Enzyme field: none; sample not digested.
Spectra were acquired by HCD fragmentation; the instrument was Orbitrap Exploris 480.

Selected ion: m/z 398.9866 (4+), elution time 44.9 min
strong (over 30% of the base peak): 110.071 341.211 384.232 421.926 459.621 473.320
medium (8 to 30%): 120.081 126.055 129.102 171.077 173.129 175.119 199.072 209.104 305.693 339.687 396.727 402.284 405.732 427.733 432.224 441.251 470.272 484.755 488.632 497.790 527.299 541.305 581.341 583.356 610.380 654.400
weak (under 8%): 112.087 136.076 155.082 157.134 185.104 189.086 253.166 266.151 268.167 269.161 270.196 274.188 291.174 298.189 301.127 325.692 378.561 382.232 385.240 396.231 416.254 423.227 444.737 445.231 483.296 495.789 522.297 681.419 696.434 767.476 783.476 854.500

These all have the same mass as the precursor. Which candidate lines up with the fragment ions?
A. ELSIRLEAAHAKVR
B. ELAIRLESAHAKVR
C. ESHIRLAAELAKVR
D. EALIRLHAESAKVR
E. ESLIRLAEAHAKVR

ESLIRLAEAHAKVR, option E. Ion types: b and y; matched: 13 for A, 11 for B, 6 for C, 7 for D and 16 for E.

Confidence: 99%
Peak annotations: 110.071 -> immonium H; 112.087 -> immonium R-NH3; 175.119 -> y1; 189.086 -> a2; 199.072 -> b2-H2O; 209.104 -> internal AH; 274.188 -> y2; 291.174 -> b5-H2O(2+); 305.693 -> y5(2+); 341.211 -> y6(2+); 384.232 -> y10(3+); 396.727 -> y7-H2O(2+); 402.284 -> y3; 405.732 -> y7(2+); 421.926 -> y11(3+); 441.251 -> y8(2+); 459.621 -> y12(3+); 470.272 -> internal RLAE; 473.320 -> y4; 488.632 -> y13(3+); 497.790 -> y9(2+); 581.341 -> b5-H2O; 610.380 -> y5; 681.419 -> y6; 783.476 -> b7